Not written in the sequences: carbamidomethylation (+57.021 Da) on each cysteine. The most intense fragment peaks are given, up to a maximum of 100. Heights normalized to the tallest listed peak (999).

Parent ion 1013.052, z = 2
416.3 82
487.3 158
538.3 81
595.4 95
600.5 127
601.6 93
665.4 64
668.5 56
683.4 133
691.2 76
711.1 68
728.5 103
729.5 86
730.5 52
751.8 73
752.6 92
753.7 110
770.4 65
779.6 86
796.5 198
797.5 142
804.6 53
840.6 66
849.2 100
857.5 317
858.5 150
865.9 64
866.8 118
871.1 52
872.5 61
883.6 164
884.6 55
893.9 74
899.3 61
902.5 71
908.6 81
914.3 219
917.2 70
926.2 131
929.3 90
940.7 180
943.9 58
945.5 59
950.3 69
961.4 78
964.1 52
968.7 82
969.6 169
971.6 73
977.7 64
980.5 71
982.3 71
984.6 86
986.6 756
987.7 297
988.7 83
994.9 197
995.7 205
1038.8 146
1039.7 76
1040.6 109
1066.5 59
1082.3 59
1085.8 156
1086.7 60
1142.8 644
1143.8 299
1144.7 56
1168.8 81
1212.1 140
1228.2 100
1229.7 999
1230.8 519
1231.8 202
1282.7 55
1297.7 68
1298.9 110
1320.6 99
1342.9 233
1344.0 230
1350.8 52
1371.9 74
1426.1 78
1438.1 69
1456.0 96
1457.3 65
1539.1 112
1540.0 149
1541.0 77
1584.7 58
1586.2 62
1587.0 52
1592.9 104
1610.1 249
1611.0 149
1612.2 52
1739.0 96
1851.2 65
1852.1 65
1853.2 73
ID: AQIQELISGVEEQLAQLR
P(correct): 0.99
PTMs: none | Calculated mass: 2024.0902 Da | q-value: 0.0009 | Measured neutral mass: 2024.089 Da | Order not fixed by the main ion series: Q2-E5, Q16-L17
Assignments:
mz,ion
416.3,y3+
487.3,y4+
600.5,y5+
665.4,b6-H2O+
683.4,b6+
728.5,y6+
779.6,b7-NH3+
796.5,b7+
840.6,y7-NH3+
857.5,y7+
858.5,y7+ isotope
883.6,b8+
884.6,b8+ isotope
940.7,b9+
968.7,y8-H2O+ or y17-H2O++
969.6,y8-NH3+
977.7,y17++
986.6,y8+
987.7,y8+ isotope
1085.8,y9+
1086.7,y9+ isotope
1142.8,y10+
1143.8,y10+ isotope
1168.8,b11+
1229.7,y11+
1230.8,y11+ isotope
1297.7,b12+
1342.9,y12+
1344.0,y12+ isotope
1438.1,y13-H2O+
1456.0,y13+
1539.1,b14+
1592.9,b15-NH3+
1610.1,b15+
1611.0,b15+ isotope
1851.2,b17+
1852.1,b17+ isotope

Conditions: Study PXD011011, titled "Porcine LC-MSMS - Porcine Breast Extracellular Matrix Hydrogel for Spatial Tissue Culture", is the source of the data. Organism: Sus scrofa domesticus. Proteins were proteolysed with trypsin. The mass spectrometer used for acquisition was LTQ Orbitrap Elite. Fragment m/z values are accurate only to about 0.5.